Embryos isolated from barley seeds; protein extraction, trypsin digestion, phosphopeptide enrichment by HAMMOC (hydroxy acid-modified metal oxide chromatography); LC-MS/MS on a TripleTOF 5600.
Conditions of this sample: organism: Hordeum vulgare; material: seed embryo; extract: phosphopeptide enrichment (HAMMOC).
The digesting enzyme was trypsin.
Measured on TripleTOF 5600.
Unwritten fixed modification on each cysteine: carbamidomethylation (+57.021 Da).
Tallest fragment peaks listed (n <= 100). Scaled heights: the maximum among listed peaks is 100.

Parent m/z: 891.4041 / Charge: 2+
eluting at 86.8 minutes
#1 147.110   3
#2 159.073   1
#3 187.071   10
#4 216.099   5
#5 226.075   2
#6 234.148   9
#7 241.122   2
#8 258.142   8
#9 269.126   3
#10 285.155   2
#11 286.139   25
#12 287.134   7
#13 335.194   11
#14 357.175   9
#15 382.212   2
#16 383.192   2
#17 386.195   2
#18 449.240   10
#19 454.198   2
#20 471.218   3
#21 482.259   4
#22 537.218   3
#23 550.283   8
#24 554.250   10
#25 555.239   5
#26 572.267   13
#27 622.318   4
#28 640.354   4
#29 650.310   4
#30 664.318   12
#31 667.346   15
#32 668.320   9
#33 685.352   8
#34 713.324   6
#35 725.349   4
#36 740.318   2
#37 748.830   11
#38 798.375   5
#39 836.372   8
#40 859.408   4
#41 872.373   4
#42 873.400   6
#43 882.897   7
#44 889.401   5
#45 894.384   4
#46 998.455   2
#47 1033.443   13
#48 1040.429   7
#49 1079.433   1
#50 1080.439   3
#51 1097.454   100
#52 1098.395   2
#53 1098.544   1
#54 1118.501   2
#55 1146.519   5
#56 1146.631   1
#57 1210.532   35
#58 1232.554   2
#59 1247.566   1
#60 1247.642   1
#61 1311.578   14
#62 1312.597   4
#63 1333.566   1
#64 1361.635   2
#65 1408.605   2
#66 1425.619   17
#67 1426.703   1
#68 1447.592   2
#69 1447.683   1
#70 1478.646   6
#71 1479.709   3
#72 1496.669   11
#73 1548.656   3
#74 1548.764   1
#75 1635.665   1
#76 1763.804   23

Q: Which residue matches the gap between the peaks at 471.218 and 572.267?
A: The difference is 101.049, which corresponds to threonine (T), residue mass 101.048.

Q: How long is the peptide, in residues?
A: The peptide is 18 residues long.

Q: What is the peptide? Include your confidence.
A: DAVANTLGM[+15.9949]GGDNTNTSK - 99%

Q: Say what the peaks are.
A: y1+ 147.11; a2+ 159.07; b2+ 187.07; NT internal 216.10; y2+ 234.15; a3+ 258.14; ANT-H2O internal 269.13; VAN internal 285.16; b3+ 286.14; ANT internal 287.13; y3+ 335.19; b4+ 357.18; y4+ 449.24; b5-NH3+ 454.20; b5+ 471.22; y5+ 550.28; b6-H2O+ 554.25; b6-NH3+ 555.24; b6+ 572.27; y6+ 664.32; b7-H2O+ 667.35; b7-NH3+ 668.32; b7+ 685.35; y14++ 713.32; b8-NH3+ 725.35; y15-NH3++ 740.32; y15++ 748.83; y16++ 798.38; y8+ 836.37; b9-NH3+ 872.37; parent-NH3++ 882.90; b9+ 889.40; y10+ 1040.43; y11-H2O+ 1079.43; y11-NH3+ 1080.44; y11+ 1097.45; y12+ 1210.53; y13+ 1311.58; b14+ 1333.57; y14-CH4SO+ 1361.64; y14-NH3+ 1408.61; y14+ 1425.62; b15+ 1447.59; y15-H2O+ 1478.65; y15+ 1496.67; b16+ 1548.66; b17+ 1635.67

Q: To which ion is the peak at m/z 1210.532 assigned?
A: m/z 1210.532, ion y12+, the last 12 residues (LGMGGDNTNTSK), charge 1+.